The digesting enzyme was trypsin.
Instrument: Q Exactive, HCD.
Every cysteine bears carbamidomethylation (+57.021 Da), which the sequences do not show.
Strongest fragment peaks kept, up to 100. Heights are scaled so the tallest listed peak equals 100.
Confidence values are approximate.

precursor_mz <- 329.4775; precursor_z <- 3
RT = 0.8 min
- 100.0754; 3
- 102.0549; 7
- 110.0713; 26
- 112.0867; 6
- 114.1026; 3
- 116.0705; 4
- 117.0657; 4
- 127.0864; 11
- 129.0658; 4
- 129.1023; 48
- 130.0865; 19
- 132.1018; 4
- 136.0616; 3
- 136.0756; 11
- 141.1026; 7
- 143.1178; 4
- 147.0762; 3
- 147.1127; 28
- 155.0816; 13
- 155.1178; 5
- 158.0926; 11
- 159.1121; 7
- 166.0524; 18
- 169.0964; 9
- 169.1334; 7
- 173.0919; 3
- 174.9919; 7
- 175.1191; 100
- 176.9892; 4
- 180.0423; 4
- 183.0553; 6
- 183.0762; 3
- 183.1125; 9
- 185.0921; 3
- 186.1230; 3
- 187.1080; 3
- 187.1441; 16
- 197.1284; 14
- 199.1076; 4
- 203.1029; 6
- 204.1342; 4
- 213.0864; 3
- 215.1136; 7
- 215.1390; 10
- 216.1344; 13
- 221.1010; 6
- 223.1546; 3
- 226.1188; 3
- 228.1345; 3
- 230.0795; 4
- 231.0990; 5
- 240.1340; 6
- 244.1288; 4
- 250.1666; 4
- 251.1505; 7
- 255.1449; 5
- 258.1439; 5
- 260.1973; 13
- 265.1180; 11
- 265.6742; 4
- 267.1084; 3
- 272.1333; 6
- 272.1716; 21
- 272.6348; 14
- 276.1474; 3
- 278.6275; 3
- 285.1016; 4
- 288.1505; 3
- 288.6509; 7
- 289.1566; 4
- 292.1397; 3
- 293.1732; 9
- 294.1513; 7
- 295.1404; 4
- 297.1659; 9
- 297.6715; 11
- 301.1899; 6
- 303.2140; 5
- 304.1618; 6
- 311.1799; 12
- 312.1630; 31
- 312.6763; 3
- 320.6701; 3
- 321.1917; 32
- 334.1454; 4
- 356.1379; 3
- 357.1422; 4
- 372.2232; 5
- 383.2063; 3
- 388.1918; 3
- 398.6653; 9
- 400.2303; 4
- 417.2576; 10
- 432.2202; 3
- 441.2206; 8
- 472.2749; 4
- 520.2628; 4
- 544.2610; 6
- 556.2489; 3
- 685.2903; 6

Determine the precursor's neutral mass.
985.411 Da, found by subtracting 1.00728 from the m/z and multiplying the difference by 3.

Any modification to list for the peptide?
Negative.

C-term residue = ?
R = arginine.

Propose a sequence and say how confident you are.
ATEEDHER 0.99

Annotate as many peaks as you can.
imm. E	102.0549
imm. H	110.0713
imm. R-NH3	112.0867
b2-H2O	155.0816
y1-NH3	158.0926
b2	173.0919
y1	175.1191
y4 2+	278.6275
y2	304.1618
y5-H2O 2+	334.1454
y6-H2O 2+	398.6653
y3	441.2206
y4	556.2489
y5	685.2903

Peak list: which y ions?
y1, y2, y3, y4 and y5.